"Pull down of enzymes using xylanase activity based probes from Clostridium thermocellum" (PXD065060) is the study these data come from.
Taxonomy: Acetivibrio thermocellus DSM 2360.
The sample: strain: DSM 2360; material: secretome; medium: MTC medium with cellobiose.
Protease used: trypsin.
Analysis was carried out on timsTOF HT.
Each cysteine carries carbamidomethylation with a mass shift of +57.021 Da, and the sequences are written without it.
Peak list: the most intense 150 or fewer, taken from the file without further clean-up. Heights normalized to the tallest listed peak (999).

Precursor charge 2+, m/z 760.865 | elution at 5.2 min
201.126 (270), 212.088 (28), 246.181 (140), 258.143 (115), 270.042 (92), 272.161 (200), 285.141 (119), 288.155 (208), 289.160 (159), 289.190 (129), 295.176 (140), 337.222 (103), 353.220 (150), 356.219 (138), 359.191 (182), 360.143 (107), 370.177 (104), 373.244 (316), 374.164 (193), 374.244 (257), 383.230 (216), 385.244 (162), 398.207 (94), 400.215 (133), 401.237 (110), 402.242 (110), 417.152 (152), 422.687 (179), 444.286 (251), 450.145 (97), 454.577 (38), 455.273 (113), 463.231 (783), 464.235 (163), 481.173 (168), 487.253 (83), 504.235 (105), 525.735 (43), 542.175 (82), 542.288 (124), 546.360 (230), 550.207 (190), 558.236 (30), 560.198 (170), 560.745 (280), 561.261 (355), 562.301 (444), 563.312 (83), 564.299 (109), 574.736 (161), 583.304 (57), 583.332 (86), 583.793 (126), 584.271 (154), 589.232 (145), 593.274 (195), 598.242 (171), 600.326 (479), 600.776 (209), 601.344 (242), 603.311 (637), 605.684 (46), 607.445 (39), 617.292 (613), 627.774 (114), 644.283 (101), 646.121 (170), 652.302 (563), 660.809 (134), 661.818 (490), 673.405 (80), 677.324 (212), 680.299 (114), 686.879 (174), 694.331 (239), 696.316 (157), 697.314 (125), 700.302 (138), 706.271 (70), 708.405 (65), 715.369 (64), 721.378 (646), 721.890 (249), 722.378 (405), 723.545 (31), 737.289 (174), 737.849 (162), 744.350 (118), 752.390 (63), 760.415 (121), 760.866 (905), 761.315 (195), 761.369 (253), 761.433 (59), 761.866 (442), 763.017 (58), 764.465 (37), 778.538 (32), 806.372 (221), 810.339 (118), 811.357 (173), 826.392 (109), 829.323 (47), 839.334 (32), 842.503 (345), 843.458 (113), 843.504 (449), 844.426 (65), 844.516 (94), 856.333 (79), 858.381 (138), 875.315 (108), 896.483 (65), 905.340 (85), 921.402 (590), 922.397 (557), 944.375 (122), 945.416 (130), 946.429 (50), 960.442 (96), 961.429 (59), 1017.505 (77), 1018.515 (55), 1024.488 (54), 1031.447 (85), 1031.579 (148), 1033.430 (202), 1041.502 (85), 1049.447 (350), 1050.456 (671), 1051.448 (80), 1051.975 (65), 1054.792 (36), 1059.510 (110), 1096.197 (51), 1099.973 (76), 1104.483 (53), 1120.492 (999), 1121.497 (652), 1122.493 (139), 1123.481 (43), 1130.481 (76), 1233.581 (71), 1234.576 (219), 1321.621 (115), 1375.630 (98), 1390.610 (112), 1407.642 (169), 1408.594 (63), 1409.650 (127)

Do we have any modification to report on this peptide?
No.

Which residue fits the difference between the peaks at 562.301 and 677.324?
Observed difference: 115.023. Matching residue: aspartate (D). Residue mass: 115.027.

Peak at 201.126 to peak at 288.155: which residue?
The two peaks differ by 87.029; this matches serine (S), residue mass 87.032.

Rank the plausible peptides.
ISSLAQDEDVGCVK 99%

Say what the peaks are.
201.126,b2
246.181,y2
272.161,int SLA
288.155,b3
359.191,int SSLA
373.244,a4
383.230,b4-H2O
400.215,int SLAQ
401.237,b4
463.231,y4
464.235,y4 isotope
560.745,y10++
562.301,y5
583.304,b6-NH3
600.326,b6
617.292,y11++
652.302,y12-NH3++
660.809,y12++
677.324,y6
715.369,b7
760.866,precursor++
761.369,precursor++ isotope
761.866,precursor++ 2nd isotope
806.372,y7
826.392,b8-H2O
921.402,y8
1031.447,y9-H2O
1049.447,y9
1120.492,y10
1121.497,y10 isotope
1122.493,y10 2nd isotope
1233.581,y11
1390.610,y13-NH3
1407.642,y13

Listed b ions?
b2, b3, b4, b6 and b7.

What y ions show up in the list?
y2, y4, y5, y6, y7, y8, y9, y10, y11, y12 and y13.

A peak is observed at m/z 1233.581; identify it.
m/z 1233.581 is labelled y11, which refers to the last 11 residues (LAQDEDVGCVK), charge 1+.

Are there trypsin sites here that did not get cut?
No missed sites.